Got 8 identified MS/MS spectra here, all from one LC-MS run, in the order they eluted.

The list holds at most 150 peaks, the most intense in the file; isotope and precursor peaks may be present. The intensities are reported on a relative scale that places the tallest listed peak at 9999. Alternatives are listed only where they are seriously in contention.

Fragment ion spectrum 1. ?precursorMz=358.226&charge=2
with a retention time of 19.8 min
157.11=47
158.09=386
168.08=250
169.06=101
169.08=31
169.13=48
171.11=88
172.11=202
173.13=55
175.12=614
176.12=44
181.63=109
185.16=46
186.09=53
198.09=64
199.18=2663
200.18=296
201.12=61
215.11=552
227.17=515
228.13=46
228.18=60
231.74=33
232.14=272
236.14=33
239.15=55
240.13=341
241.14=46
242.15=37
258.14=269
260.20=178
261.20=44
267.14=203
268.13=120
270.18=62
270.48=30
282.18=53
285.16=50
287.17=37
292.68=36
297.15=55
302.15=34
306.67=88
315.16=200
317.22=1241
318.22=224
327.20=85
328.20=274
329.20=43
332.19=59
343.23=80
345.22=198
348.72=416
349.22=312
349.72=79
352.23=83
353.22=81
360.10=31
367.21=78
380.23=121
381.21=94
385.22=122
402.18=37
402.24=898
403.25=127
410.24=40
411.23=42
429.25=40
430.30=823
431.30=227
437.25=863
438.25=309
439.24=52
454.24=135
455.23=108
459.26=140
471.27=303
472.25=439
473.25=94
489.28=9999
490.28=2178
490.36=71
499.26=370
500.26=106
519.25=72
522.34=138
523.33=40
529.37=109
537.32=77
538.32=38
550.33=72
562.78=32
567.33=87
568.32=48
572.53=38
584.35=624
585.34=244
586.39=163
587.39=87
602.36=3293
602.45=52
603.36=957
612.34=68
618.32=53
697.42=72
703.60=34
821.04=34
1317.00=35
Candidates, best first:
* ILSGLGR: 0.99
Calculated mass: 714.4388 Da
Peak annotations: y1-H2O 157.11 | y1-NH3 158.09 | int. GL 171.11 | int. LS-CO 173.13 | y1 175.12 | y1 isotope 176.12 | a2 199.18 | a2 isotope 200.18 | int. LS 201.12 | y2-NH3 215.11 | b2 227.17 | int. GLG 228.13 | b2 isotope 228.18 | y2 232.14 | y5-H2O++ 236.14 | int. LSG-H2O 240.13 | int. LSG-H2O isotope 241.14 | int. LSG 258.14 | y6-H2O++ 292.68 | int. SGLG 315.16 | y3-NH3 328.20 | y3-NH3 isotope 329.20 | y3 345.22 | b4-H2O 353.22 | y4-NH3 385.22 | y4 402.24 | y4 isotope 403.25 | y5-H2O 471.27 | y5-NH3 472.25 | y5-NH3 isotope 473.25 | y5 489.28 | y5 isotope 490.28 | y6-H2O 584.35 | y6 602.36 | y6 isotope 603.36

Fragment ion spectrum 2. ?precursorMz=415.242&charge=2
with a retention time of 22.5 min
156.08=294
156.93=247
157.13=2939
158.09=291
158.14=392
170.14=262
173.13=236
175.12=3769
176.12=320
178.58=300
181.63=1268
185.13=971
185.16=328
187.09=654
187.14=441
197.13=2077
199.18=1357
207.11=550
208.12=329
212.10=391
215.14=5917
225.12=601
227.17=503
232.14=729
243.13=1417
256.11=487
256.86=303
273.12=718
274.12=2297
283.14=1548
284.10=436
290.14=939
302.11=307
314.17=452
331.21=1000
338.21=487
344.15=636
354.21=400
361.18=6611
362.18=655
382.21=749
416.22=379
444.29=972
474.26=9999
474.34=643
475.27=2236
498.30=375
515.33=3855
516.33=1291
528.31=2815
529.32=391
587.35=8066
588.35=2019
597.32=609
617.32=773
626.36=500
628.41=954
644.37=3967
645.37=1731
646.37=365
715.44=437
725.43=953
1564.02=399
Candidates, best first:
* EIILADR: 0.99
Calculated mass: 828.4705 Da
Peak annotations: int. LA-CO 157.13 | y1-NH3 158.09 | int. LA-CO isotope 158.14 | y1 175.12 | y1 isotope 176.12 | int. LA 185.13 | int. II-CO 199.18 | a2 215.14 | b2-H2O 225.12 | int. II 227.17 | b2 243.13 | y2-NH3 273.12 | y2 290.14 | b3-H2O 338.21 | y3-NH3 344.15 | y3 361.18 | y3 isotope 362.18 | y4 474.26 | y4 isotope 475.27 | y5 587.35 | y5 isotope 588.35

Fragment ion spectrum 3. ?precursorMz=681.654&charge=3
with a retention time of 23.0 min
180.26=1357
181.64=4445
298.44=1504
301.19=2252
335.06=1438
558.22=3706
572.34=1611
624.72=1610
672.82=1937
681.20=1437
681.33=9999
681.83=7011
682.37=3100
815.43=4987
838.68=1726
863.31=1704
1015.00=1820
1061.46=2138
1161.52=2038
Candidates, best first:
* EFRHEDDEGIDQGQIVR: 0.90
Calculated mass: 2041.9453 Da
Peak annotations: b9++ 558.22 | y5 572.34 | y12++ 672.82 | y7 815.43

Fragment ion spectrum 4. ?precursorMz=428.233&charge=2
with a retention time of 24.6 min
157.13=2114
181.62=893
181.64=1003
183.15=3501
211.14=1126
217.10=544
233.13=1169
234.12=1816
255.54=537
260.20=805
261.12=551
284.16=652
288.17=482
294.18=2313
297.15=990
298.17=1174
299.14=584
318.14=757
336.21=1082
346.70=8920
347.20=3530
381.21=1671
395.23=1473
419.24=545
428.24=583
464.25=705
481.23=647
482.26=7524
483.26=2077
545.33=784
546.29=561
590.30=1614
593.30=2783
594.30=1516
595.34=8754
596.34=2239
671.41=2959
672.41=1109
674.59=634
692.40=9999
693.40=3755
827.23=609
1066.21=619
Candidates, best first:
* YPISTFK: 0.99
Calculated mass: 854.4538 Da
Peak annotations: int. PI-CO 183.15 | int. PI 211.14 | a2 233.13 | b2 261.12 | y2 294.18 | y5++ 298.17 | y6++ 346.70 | y6++ isotope 347.20 | y3 395.23 | y4-H2O 464.25 | y4 482.26 | y4 isotope 483.26 | int. PISTF 546.29 | y5 595.34 | y5 isotope 596.34 | y6 692.40 | y6 isotope 693.40

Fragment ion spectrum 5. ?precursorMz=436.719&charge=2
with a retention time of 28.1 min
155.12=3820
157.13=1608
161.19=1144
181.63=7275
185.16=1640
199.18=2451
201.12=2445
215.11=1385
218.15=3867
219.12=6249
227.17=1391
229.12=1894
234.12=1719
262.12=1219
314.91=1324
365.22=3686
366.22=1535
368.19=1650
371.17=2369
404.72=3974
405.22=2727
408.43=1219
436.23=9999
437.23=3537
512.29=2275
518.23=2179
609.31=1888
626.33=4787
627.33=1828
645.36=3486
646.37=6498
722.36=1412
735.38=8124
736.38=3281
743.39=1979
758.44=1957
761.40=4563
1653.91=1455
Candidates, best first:
* M[Oxidation]VNFFAK: 0.99
Calculated mass: 871.4262 Da
Peak annotations: y2-NH3 201.12 | y2 218.15 | a2 219.12 | y3 365.22 | y3 isotope 366.22 | parent-CH4SO++ 404.72 | parent-CH4SO++ isotope 405.22 | y4 512.29 | y5-NH3 609.31 | y5 626.33 | y5 isotope 627.33

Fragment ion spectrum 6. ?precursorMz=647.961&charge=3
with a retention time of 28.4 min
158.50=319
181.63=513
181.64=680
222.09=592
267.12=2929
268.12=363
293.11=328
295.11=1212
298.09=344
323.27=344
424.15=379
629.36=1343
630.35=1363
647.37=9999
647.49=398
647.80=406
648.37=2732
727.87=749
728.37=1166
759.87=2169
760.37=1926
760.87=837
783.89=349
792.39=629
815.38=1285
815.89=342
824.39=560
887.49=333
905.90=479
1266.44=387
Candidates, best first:
* MYEPETYHVIQEM[Oxidation]QK: 0.90
Calculated mass: 1940.8648 Da
Peak annotations: a2 267.12 | a2 isotope 268.12 | int. YE 293.11 | b2 295.11 | b3 424.15 | y12++ 759.87 | y12++ isotope 760.37 | y12++ 2nd isotope 760.87 | y6 792.39 | y13-H2O++ 815.38 | y13++ 824.39 | y14++ 905.90

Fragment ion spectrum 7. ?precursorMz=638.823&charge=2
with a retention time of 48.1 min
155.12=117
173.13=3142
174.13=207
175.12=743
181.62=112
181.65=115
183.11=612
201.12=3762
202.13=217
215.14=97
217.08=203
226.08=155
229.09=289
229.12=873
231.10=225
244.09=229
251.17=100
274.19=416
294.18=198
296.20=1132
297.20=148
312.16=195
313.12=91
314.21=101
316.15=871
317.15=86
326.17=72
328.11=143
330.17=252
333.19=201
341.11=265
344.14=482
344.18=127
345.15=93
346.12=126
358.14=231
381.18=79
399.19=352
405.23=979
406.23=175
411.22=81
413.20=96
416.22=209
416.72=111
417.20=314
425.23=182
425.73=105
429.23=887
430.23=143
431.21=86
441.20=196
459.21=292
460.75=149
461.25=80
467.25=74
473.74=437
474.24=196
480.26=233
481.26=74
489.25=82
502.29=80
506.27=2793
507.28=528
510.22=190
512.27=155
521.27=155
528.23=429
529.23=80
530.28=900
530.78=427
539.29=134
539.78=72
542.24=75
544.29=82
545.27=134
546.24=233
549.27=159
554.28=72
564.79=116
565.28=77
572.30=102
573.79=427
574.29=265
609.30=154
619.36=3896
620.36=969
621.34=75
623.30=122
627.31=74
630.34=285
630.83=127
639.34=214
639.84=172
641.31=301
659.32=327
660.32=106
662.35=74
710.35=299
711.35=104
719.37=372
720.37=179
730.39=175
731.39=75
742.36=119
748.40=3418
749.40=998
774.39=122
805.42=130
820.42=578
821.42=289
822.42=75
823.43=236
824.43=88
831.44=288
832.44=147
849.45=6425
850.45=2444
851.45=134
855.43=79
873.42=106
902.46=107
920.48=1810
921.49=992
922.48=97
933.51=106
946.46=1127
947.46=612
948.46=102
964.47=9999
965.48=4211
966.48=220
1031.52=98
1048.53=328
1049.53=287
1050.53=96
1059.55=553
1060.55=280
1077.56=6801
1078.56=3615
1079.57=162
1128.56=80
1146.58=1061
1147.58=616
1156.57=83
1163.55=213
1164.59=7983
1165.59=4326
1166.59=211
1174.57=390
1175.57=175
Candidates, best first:
* LDDLTGLSEWK: 0.90
Calculated mass: 1275.6347 Da
Peak annotations: a2 201.12 | a2 isotope 202.13 | b2 229.12 | a3 316.15 | a3 isotope 317.15 | y2 333.19 | b3 344.14 | b3 isotope 345.15 | y8++ 467.25 | y4 549.27 | y5 662.35 | y6 719.37 | y6 isotope 720.37 | y7 820.42 | y7 isotope 821.42 | y7 2nd isotope 822.42 | y8 933.51 | y9 1048.53 | y9 isotope 1049.53 | y9 2nd isotope 1050.53 | y10 1163.55
Further peaks fit a co-eluting peptide: ISLDTELTMVR, 2+, precursor 639.34. Ions: y1 175.12 | y2 274.19 | b3 314.21 | y3 405.23 | b4 429.23 | y4 506.27 | b5 530.28 | y5 619.36 | b6 659.32 | y6 748.40 | y7 849.45 | y8 964.47 | y9 1077.56 | y10 1164.59

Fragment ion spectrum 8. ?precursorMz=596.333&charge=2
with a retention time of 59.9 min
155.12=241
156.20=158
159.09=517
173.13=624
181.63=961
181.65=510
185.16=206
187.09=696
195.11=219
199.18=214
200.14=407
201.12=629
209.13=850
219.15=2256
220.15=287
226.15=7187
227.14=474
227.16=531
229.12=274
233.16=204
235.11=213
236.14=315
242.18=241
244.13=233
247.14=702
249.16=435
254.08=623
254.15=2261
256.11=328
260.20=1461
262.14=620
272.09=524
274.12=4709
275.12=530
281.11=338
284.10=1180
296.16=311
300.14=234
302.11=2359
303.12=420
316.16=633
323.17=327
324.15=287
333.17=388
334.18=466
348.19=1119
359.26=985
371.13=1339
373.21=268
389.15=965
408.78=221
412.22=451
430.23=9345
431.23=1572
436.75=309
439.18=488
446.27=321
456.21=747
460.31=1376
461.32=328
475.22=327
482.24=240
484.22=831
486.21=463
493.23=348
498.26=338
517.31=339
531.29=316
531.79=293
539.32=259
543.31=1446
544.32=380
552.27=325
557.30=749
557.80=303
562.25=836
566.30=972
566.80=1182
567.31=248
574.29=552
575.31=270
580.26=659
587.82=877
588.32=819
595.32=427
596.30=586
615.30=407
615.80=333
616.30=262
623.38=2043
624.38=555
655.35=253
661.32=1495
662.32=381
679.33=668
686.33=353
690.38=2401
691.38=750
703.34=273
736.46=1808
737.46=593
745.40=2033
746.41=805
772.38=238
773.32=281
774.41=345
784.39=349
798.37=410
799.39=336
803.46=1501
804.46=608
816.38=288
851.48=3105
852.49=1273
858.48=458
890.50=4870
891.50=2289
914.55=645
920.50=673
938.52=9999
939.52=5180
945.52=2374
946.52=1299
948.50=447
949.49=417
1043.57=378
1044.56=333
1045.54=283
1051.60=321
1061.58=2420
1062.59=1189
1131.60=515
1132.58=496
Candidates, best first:
* FVSLPMAWIK: 0.90
Calculated mass: 1190.6522 Da
Peak annotations: immonium W 159.09 | a2 219.15 | a2 isotope 220.15 | y2-H2O 242.18 | b2 247.14 | y2 260.20 | b3-H2O 316.16 | b3 334.18 | y6++ 373.21 | y3 446.27 | y4 517.31 | parent-NH3++ 587.82 | parent-NH3++ isotope 588.32 | y6 745.40 | y6 isotope 746.41 | y7 858.48 | y8 945.52 | y8 isotope 946.52

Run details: The material is from Saccharomyces cerevisiae. Experimental condition: strain: BY4741; material: isolated vacuoles; genotype: vps35 deletion; time: stationary phase. Digestion protease: trypsin. Tandem mass spectra were obtained on Orbitrap Eclipse by means of HCD fragmentation.